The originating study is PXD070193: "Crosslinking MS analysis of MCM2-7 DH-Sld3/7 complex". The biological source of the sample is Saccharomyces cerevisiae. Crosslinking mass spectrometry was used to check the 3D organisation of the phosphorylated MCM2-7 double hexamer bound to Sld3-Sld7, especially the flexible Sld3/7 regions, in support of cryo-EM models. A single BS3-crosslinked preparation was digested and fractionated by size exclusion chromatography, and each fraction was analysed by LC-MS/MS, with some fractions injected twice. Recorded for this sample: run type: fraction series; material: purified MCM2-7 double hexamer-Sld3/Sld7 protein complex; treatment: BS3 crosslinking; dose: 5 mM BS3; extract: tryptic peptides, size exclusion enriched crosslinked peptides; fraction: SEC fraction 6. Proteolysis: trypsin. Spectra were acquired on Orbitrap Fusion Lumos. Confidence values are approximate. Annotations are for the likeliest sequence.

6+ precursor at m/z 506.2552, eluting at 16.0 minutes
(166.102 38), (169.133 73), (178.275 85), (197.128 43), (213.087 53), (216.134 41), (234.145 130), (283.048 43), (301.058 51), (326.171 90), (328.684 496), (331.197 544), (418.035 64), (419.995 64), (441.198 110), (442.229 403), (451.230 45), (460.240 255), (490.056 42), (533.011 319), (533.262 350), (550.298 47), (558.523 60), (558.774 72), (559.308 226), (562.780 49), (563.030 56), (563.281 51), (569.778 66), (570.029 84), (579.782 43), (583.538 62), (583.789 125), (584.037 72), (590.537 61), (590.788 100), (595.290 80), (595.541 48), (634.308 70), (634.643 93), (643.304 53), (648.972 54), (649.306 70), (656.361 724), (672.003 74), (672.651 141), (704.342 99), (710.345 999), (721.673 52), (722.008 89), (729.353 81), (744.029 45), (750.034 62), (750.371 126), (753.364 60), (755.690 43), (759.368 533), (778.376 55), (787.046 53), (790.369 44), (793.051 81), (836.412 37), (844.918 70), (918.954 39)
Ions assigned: 234.145 -> y2 | 331.197 -> y3 | 166.102 -> y3++ | 460.240 -> y4 | 559.308 -> y5 | 656.361 -> y6 | 328.684 -> y6++ | 451.230 -> b4 | 550.298 -> b5 | 844.918 -> b14++ | 634.308 -> b16+++ | 672.003 -> b17+++ | 710.345 -> b18+++ | 759.368 -> b19+++ | 793.051 -> b20+++ | 216.134 -> y2-H2O | 442.229 -> y4-H2O | 836.412 -> b14-NH3++ | 169.133 -> internal PV-CO | 197.128 -> internal PV | 213.087 -> internal PD | 326.171 -> internal PDL | 441.198 -> internal PDLD | 634.643 -> b16+++ 13C
Candidates, best first:
1. LAEHVTYVHMHNKQPDLDFTPVEPSK (firm, 99%)
Modifications: none | Chemical formula: C136H206N36O41S | Precursor error: +0.4 ppm | Matched intensity: 62% | Species: Saccharomyces cerevisiae